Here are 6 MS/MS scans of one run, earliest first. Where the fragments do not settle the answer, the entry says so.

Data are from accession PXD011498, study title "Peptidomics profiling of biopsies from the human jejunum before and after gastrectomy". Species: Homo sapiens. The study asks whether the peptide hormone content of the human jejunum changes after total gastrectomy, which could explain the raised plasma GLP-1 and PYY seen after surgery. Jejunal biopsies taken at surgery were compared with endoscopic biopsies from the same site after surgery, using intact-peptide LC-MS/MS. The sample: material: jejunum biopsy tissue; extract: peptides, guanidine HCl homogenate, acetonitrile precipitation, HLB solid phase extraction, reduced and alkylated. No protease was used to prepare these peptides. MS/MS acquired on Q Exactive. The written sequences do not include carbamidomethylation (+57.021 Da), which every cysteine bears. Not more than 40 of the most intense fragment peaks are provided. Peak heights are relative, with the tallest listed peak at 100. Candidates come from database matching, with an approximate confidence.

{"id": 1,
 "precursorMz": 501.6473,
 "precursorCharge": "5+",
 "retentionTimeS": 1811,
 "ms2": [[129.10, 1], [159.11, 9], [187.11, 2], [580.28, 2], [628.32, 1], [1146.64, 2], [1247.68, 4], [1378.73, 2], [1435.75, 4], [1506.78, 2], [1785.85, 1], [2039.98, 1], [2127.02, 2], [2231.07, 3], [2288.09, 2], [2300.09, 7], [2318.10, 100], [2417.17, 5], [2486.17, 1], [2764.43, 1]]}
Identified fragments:
* 2231.07 = y(21)
* 2318.10 = y(22) +S
* 2417.17 = y(23) +V
* 187.11 = b(2) +SV
* 2039.98 = y(19)-NH3
* 2127.02 = y(20)-NH3
* 2300.09 = y(22)-H2O
* 159.11 = a(2)
Candidate peptides: {"SVSSSSYRRMFGGPGTASRPSSSR": "60%", "another sequence or form": "40%"}

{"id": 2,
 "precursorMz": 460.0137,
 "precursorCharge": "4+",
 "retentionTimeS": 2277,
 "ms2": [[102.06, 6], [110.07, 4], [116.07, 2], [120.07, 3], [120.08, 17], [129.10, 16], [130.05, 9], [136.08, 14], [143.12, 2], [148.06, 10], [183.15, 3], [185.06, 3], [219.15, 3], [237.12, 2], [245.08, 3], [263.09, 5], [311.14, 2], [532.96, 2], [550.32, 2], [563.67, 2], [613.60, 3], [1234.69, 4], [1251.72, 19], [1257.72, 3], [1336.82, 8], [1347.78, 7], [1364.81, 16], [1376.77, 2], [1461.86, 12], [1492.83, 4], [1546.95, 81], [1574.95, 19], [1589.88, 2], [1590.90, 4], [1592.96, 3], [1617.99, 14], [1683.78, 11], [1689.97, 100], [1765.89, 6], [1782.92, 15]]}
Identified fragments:
* 148.06 = y(1) +E
* 263.09 = y(2) +D
* 1251.72 = b(10)
* 1364.81 = b(11) +L
* 1461.86 = b(12) +P
* 1574.95 = b(13) +I
* 1689.97 = b(14) +D
* 130.05 = y(1)-H2O
* 245.08 = y(2)-H2O
* 1234.69 = b(10)-NH3
* 1347.78 = b(11)-NH3
* 143.12 = a(2)
* 1336.82 = a(11)
* 1546.95 = a(13)
* 102.06 = immonium E
Candidate peptides: {"VARLIRQEERLPIDE": "90%"}
Chemical formula: C79H137N25O25
Calculated monoisotopic mass: 1836.0217 Da
Precursor mass error: +2.1 ppm
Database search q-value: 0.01

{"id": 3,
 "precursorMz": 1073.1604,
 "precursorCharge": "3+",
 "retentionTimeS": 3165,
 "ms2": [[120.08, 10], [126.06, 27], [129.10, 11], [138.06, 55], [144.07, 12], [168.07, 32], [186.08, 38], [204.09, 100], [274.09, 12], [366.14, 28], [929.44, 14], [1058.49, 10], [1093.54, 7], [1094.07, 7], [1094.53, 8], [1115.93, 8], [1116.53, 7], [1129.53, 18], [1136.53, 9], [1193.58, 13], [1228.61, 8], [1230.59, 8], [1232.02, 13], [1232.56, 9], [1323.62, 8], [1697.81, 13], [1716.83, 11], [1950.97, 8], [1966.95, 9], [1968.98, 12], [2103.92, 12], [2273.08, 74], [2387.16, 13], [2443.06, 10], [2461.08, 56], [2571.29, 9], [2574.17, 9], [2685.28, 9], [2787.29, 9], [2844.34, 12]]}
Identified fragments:
* 929.44 = y(7)
* 1058.49 = y(8) +E
* 2461.08 = y(18)
* 2574.17 = y(19) +I
* 129.10 = y(1)-H2O
* 2443.06 = y(18)-H2O
* 2685.28 = y(20)-NH3
Candidate peptides: {"EQEEKIREQEEMWREEEKMHEQEK": "60%", "another sequence or form": "40%"}

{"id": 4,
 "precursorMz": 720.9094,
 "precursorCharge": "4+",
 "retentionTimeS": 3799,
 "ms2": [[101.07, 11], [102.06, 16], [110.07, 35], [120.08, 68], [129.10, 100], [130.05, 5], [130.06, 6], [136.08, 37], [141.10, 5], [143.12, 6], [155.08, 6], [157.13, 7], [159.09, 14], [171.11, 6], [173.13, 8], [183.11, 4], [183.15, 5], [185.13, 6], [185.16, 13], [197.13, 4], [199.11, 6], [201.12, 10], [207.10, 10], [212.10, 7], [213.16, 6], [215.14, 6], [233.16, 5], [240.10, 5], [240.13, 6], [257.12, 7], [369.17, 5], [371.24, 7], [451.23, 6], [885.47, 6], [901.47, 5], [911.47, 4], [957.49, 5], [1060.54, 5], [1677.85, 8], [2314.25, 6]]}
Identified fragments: nothing assigned
Candidate peptides: not identified

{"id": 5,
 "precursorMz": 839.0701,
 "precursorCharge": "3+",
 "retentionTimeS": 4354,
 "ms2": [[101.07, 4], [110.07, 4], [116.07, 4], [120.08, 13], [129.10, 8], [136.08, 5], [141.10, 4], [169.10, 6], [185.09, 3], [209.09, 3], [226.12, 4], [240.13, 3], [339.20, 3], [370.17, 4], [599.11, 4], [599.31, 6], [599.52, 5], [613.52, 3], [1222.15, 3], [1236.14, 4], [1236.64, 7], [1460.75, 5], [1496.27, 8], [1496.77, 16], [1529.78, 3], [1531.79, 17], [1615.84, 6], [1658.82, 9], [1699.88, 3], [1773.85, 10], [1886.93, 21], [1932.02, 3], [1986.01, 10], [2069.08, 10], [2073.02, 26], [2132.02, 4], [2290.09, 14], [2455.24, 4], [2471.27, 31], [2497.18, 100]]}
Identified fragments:
* 1529.78 = y(13)
* 1658.82 = y(14) +E
* 1773.85 = y(15) +D
* 1886.93 = y(16) +L
* 1986.01 = y(17) +V
* 2073.02 = y(18) +S
* 2290.09 = y(20) +GC
* 226.12 = b(2) +QP
* 209.09 = b(2)-NH3
* 2132.02 = b(18)-NH3
* 101.07 = a(1)
* 120.08 = immonium F
* 136.08 = immonium Y
Candidate peptides: {"QPGCSVLDEAFQRYRDLLFGSG": "90%"}
Chemical formula: C110H167N31O35S
Calculated monoisotopic mass: 2514.1962 Da
Precursor mass error: -3.1 ppm
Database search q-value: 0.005

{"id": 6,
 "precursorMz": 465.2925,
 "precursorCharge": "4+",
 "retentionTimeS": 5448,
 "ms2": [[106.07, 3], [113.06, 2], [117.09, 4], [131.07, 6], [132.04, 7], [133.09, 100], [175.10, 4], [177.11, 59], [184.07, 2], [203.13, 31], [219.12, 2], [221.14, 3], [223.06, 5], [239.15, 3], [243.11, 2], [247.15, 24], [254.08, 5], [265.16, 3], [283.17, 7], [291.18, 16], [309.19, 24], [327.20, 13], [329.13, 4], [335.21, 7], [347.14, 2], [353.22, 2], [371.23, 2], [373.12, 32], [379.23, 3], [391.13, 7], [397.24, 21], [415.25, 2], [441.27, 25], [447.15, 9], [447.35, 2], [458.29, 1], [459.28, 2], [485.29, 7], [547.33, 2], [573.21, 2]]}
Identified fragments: nothing assigned
Candidate peptides: no confident match